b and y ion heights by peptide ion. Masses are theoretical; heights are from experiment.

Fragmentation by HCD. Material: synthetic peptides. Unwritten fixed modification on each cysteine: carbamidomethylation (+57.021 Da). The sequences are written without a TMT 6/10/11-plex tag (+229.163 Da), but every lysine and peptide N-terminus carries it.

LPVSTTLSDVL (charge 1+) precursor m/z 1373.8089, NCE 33
343.2543   100 [b1]
440.3070   13 [b2]
539.3754   39 [b3]
626.4075   28 [b4]
727.4551   26 [b5]
828.5028   45 [b6]
941.5869   35 [b7]
1028.6189   15 [b8]
1031.5619   13 [y10]
1143.6459   76 [b9]
1242.7142   27 [b10]

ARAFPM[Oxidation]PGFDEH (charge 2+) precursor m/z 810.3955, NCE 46
156.0768   100 [y1]
285.1194   6 [y2]
301.2073   12 [b1]
400.1463   7 [y3]
457.3084   16 [b2]
528.3455   5 [b3]
547.2147   3 [y4]
675.4139   7 [b4]
701.2889   5 [y6]
772.4667   7 [b5]

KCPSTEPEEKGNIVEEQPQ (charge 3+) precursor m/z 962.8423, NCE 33
147.0764   15 [y1]
244.1292   100 [y2]
294.2177   1 [b1 2+]
372.1878   2 [y3]
374.2330   3 [b2 2+]
466.2754   3 [b4 2+]
516.7993   3 [b5 2+]
581.3206   17 [b6 2+]
587.4281   7 [b1]
629.8469   1 [b7 2+]
694.3682   4 [b8 2+]
747.4587   5 [b2]
758.8895   2 [b9 2+]
937.5185   7 [b10 2+]
966.0292   3 [b11 2+]
1023.0507   9 [b12 2+]
1079.5927   12 [b13 2+]
1129.1270   15 [b14 2+]
1161.6338   7 [b6]
1193.6482   12 [b15 2+]
1258.1696   16 [b16 2+]
1258.6865   21 [b7]
1322.1987   19 [b17 2+]
1387.7291   1 [b8]
1516.7717   1 [b9]

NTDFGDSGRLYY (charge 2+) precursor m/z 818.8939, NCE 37
182.0812   5 [y1]
344.2131   19 [b1]
345.1445   10 [y2]
445.2608   8 [b2]
560.2878   62 [b3]
590.2832   18 [b9 2+]
671.3511   6 [y5]
707.3562   12 [b4]
728.3569   5 [b11 2+]
758.3832   100 [y6]
764.3776   14 [b5]
879.4046   54 [b6]
930.4316   7 [y8]
966.4366   6 [b7]
1023.4581   13 [b8]
1077.5000   62 [y9]
1192.5270   8 [y10]
1293.5746   11 [y11]

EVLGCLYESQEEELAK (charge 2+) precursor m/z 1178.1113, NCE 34
359.2128   80 [b1]
376.2757   84 [y1]
447.3128   71 [y2]
458.2812   100 [b2]
560.3969   48 [y3]
571.3653   81 [b3]
628.3867   34 [b4]
689.4395   31 [y4]
788.4174   50 [b5]
818.4821   22 [y5]
901.5015   52 [b6]
947.5247   26 [y6]
1064.5648   35 [b7]
1162.6154   53 [y8]
1193.6074   41 [b8]
1280.6394   14 [b9]
1291.6578   27 [y9]
1454.7212   47 [y10]
1567.8053   14 [y11]

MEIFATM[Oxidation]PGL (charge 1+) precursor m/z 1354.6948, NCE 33
286.1761   19 [y3]
361.2107   16 [b1]
433.2115   5 [y4]
490.2533   79 [b2]
603.3373   81 [b3]
750.4058   98 [b4]
821.4429   100 [b5]
922.4905   96 [b6]
1069.5260   20 [b7]
1223.6002   2 [b9]

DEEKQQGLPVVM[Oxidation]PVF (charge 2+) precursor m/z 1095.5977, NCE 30
166.0863   3 [y1]
265.1547   6 [y2]
345.1971   6 [b1]
362.2074   50 [y3]
474.2397   3 [b2]
509.2428   22 [y4]
603.2823   4 [b3]
608.3112   2 [y5]
637.3431   11 [b7 2+]
693.8851   87 [b8 2+]
742.4115   22 [b9 2+]
791.9457   80 [b10 2+]
804.4324   18 [y7]
841.4799   100 [b11 2+]
914.9976   97 [b12 2+]
917.5165   1 [y8]
960.5402   4 [b4]
963.5240   2 [b13 2+]
1013.0582   18 [b14 2+]
1088.5988   6 [b5]
1216.6573   7 [b6]
1273.6788   10 [b7]
1386.7629   40 [b8]
1483.8157   1 [b9]
1582.8840   11 [b10]
1681.9525   12 [b11]
1828.9879   5 [b12]

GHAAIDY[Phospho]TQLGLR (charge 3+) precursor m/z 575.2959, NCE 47
175.1190   23 [y1]
212.6289   56 [b2 2+]
248.1475   38 [b3 2+]
283.6660   15 [b4 2+]
287.1917   20 [b1]
288.2030   4 [y2]
345.2245   13 [y3]
397.7216   6 [b6 2+]
424.2506   100 [b2]
458.3085   12 [y4]
495.2877   34 [b3]
519.2364   1 [b7 2+]
566.3248   25 [b4]
586.3671   5 [y5]
679.4089   2 [b5]
687.4148   6 [y6]
794.4358   2 [b6]
930.4445   3 [y7]
1045.4714   4 [y8]

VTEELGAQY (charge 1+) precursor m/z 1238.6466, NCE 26
310.1397   2 [y2]
329.2386   17 [b1]
430.2863   10 [b2]
551.2824   3 [y5]
559.3289   25 [b3]
680.3250   1 [y6]
688.3715   74 [b4]
801.4556   87 [b5]
809.3676   1 [y7]
858.4770   60 [b6]
910.4153   4 [y8]
929.5141   100 [b7]
1057.5728   99 [b8]